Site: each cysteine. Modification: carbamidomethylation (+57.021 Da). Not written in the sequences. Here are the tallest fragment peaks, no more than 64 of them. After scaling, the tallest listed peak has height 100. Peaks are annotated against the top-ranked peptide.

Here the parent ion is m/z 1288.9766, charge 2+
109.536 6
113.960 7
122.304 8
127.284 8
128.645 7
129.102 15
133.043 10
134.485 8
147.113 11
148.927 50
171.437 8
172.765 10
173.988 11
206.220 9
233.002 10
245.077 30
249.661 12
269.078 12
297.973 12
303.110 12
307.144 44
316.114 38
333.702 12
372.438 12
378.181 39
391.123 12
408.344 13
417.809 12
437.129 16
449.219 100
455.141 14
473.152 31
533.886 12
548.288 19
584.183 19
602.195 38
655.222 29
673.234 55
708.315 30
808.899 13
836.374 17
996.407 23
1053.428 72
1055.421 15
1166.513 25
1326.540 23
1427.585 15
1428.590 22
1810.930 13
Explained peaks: nothing assigned
Sequence: no reliable match
Neutral mass: 2575.939 Da

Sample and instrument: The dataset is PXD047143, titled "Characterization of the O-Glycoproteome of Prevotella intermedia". Sample origin: Prevotella intermedia ATCC 25611 = DSM 20706. Sample details: strain: ATCC 25611. The enzyme used for digestion was trypsin. Data were collected on Orbitrap Fusion Lumos.